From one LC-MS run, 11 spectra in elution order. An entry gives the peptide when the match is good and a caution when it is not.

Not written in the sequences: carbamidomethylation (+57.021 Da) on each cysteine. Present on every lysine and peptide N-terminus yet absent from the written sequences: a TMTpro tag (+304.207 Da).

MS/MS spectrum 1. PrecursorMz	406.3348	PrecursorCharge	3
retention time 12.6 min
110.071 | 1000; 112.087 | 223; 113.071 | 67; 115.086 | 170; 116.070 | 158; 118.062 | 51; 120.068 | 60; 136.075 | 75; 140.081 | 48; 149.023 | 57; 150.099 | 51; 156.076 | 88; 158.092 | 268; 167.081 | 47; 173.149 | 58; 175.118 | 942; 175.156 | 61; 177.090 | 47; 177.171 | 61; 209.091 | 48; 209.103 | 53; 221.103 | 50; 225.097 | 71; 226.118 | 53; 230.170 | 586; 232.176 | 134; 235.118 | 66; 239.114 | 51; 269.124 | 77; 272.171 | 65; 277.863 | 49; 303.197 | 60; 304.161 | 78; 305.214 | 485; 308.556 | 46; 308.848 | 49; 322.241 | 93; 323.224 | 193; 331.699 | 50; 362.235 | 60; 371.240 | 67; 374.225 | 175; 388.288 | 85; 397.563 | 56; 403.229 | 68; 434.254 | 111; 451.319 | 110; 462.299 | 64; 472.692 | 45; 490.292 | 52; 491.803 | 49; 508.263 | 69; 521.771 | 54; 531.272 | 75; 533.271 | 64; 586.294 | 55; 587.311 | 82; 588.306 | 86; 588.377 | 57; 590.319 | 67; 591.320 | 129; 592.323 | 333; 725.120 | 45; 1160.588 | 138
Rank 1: no reliable match
Precursor neutral mass: 1215.983 Da

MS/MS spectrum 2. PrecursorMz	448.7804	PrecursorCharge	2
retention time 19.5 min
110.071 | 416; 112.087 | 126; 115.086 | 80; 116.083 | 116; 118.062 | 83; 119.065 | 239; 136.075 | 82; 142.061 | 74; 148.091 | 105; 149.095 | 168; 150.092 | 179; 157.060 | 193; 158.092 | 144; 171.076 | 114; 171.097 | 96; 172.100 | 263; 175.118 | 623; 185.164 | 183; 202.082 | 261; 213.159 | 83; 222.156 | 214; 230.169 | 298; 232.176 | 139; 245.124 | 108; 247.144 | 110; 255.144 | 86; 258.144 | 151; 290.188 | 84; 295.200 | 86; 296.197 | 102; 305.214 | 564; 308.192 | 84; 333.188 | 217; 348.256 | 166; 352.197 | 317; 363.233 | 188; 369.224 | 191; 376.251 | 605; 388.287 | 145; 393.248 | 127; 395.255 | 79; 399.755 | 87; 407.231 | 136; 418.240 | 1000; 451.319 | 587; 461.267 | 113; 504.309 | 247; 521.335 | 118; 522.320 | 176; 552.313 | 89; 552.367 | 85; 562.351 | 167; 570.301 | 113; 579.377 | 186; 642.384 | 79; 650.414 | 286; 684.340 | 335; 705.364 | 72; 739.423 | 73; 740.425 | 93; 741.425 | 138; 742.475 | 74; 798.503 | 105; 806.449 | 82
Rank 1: no peptide assigned
Precursor neutral mass: 895.546 Da

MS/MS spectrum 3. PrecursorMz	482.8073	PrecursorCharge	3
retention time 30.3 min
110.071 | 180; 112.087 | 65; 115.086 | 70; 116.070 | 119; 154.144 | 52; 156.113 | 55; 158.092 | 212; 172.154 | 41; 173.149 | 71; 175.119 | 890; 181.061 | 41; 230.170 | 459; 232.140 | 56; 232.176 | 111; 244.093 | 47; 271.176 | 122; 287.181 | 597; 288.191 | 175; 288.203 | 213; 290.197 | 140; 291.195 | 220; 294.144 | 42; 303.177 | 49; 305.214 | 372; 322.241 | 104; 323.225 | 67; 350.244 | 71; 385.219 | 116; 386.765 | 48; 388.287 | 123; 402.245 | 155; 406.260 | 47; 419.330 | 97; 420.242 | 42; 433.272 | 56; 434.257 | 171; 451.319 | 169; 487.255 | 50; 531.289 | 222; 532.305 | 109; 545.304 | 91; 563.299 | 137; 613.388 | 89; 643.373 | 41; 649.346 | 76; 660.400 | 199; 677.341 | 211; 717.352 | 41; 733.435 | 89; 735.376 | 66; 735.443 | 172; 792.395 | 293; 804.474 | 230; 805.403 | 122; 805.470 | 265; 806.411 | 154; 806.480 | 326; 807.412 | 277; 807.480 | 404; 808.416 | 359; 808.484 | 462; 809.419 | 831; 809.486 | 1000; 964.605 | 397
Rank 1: no peptide assigned
Precursor neutral mass: 1445.400 Da

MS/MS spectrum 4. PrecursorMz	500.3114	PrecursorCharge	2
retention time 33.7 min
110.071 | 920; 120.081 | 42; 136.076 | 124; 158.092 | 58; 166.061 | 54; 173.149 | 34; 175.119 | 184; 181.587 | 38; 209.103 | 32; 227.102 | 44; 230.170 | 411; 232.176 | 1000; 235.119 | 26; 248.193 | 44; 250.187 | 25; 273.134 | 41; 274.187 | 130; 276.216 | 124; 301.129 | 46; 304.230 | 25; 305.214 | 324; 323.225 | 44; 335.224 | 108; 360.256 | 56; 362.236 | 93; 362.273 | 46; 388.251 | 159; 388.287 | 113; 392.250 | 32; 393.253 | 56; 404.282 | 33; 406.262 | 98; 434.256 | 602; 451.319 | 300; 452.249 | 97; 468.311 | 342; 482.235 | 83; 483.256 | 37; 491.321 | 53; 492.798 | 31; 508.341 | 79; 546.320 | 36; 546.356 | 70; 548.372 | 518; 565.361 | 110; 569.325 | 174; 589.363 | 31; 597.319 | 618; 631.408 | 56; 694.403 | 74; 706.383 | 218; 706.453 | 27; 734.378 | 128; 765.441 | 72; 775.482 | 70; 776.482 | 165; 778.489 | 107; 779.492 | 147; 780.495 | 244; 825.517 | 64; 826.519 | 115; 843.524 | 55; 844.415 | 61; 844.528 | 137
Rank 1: no reliable match
Precursor neutral mass: 998.608 Da

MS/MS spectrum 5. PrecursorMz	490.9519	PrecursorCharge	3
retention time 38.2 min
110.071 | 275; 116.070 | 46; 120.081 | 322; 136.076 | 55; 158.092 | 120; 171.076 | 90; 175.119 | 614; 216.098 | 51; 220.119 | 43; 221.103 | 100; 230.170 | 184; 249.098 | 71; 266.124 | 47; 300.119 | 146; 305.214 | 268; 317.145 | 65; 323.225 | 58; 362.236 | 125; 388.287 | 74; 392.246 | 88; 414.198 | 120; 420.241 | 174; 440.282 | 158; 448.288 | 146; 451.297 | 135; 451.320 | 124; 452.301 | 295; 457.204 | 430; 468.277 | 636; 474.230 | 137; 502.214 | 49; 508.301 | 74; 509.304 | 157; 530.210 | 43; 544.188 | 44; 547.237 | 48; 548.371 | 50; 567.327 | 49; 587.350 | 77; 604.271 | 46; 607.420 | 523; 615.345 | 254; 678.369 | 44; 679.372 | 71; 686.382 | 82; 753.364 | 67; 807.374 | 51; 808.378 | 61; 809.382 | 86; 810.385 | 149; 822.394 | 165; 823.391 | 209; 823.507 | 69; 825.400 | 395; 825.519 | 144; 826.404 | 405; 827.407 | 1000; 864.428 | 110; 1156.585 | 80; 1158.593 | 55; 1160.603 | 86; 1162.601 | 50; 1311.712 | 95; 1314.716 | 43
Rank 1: no confident match
Precursor neutral mass: 1469.834 Da

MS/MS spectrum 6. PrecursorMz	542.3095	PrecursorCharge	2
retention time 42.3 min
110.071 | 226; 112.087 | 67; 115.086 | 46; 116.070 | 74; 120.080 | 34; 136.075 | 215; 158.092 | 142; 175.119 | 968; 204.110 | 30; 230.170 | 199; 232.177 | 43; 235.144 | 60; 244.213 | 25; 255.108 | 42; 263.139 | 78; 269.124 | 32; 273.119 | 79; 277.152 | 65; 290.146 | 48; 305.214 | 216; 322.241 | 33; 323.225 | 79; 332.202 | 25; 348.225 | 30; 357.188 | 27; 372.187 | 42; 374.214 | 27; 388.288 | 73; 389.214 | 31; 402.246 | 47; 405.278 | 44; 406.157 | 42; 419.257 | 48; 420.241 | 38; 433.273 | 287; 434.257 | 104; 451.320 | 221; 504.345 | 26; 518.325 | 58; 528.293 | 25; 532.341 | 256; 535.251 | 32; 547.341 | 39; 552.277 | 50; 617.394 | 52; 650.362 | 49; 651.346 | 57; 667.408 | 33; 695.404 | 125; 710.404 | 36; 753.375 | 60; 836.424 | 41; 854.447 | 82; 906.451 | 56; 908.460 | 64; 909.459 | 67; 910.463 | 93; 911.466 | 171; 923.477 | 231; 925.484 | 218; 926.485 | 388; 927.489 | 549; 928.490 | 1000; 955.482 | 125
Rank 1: unassigned
Precursor neutral mass: 1082.604 Da

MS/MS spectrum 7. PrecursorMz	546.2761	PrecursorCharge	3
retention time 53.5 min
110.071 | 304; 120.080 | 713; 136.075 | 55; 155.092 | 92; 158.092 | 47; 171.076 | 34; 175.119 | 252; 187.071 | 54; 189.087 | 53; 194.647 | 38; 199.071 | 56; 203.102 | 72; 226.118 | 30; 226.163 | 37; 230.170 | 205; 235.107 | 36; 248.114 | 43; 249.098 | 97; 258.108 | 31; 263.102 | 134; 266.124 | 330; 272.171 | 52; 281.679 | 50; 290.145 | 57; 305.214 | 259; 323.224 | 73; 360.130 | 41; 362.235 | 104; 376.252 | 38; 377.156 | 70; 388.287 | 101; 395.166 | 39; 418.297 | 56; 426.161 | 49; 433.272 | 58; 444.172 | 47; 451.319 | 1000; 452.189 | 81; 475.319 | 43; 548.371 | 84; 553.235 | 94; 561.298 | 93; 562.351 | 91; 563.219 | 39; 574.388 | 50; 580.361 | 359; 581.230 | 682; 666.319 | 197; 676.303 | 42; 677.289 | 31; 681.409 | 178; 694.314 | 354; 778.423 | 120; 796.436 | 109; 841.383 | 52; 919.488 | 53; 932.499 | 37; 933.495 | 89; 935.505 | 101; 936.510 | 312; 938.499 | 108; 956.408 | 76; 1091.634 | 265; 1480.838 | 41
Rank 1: unknown
Precursor neutral mass: 1635.806 Da

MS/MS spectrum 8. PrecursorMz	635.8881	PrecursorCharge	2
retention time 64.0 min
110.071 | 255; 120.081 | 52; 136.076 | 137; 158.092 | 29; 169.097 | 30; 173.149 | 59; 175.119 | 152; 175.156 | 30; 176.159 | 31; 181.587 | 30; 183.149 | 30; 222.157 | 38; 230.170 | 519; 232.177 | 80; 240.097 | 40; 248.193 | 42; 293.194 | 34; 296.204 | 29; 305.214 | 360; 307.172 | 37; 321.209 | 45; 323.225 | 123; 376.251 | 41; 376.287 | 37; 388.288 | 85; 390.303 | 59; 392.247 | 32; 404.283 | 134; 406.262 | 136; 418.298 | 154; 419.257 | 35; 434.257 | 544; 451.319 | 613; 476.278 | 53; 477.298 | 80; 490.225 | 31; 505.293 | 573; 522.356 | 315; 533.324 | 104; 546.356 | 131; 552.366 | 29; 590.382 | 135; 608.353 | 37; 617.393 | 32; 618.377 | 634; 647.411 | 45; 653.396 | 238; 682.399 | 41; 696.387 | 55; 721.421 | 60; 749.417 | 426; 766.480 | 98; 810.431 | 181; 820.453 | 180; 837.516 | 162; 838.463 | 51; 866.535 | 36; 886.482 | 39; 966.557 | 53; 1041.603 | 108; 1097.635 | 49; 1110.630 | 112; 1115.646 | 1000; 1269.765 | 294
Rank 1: no peptide assigned
Precursor neutral mass: 1269.762 Da

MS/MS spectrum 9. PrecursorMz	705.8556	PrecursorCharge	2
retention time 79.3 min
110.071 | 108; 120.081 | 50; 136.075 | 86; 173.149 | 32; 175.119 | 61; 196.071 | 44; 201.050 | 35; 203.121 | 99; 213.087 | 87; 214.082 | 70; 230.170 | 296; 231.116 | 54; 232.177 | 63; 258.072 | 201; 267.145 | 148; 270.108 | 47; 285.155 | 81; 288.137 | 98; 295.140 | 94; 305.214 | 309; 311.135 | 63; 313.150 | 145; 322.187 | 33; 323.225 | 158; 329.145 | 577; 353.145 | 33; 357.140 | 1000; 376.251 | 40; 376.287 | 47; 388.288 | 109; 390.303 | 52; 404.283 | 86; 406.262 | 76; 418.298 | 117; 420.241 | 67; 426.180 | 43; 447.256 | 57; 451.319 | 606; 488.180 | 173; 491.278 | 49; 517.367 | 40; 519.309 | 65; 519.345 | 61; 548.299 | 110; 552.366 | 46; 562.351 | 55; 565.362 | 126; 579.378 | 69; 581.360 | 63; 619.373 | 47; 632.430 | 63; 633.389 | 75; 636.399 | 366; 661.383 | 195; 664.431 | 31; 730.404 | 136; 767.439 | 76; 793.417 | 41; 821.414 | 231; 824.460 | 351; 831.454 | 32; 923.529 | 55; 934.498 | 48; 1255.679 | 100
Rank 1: unknown
Precursor neutral mass: 1409.697 Da

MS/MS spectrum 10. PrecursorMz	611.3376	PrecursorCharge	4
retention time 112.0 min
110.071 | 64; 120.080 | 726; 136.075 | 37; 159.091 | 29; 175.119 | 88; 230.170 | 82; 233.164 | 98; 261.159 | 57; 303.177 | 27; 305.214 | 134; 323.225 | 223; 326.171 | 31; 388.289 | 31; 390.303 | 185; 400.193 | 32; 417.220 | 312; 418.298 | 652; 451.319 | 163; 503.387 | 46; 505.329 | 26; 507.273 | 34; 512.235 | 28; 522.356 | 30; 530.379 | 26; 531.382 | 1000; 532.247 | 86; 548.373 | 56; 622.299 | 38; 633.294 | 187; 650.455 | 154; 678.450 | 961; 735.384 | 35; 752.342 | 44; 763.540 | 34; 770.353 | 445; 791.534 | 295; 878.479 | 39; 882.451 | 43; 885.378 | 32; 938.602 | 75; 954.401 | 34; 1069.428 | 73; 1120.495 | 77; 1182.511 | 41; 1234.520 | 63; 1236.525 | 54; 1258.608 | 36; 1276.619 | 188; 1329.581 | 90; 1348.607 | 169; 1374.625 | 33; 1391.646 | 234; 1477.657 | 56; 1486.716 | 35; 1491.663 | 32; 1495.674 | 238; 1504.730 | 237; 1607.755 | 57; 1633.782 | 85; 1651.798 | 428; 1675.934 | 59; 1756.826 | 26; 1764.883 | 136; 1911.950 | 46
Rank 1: none found
Precursor neutral mass: 2441.321 Da

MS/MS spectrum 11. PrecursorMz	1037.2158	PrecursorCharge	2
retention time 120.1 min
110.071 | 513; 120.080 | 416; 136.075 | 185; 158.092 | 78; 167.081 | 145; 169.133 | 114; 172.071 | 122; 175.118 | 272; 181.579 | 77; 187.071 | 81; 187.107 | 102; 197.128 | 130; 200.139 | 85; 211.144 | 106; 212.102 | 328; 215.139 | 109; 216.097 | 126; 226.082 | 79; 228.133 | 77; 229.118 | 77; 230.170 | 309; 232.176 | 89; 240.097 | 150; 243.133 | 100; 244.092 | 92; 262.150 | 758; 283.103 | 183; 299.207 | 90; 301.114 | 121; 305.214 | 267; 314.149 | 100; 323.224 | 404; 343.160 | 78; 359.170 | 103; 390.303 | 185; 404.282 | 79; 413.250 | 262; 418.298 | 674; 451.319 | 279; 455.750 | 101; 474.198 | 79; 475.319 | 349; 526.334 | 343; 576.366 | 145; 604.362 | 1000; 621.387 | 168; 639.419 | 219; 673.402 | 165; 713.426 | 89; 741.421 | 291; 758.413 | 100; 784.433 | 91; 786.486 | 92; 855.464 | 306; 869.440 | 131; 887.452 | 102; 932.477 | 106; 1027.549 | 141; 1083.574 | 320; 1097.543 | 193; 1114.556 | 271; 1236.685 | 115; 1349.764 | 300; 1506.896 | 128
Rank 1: unknown
Precursor neutral mass: 2072.417 Da

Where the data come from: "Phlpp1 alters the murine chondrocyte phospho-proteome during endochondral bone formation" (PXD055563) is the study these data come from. Biological source: Mus musculus. Sample details: material: chondrocytes; extract: total protein (unenriched); fraction: 09. The protease here was trypsin. Instrument of acquisition: Orbitrap Fusion Lumos.